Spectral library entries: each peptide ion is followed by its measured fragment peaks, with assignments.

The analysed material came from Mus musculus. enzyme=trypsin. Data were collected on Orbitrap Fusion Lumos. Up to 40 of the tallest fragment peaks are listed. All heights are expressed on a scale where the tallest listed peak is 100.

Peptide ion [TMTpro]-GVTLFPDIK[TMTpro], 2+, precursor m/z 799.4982
(102.06, 15)
(110.07, 51)
(120.08, 43) [F immonium]
(136.08, 22)
(158.09, 12)
(173.15, 12)
(175.12, 37)
(183.15, 12)
(230.17, 80)
(305.21, 54)
(323.23, 34)
(362.24, 12) [b1]
(390.31, 30)
(418.30, 60)
(434.26, 44)
(451.32, 47) [y1]
(461.31, 22) [b2]
(531.39, 31)
(532.39, 32)
(562.36, 39) [b3]
(564.41, 20) [y2]
(581.33, 53)
(638.36, 14)
(640.37, 40)
(645.47, 40)
(647.44, 17)
(650.36, 34)
(658.39, 15)
(662.42, 12) [y3-NH3]
(668.36, 100)
(670.41, 22)
(675.44, 38) [b4]
(681.39, 11)
(767.41, 19)
(771.43, 29)
(776.49, 56) [y4]
(822.51, 40) [b5]
(923.56, 17) [y5]
(1442.75, 17)
(1443.75, 18)
Reliability: 99%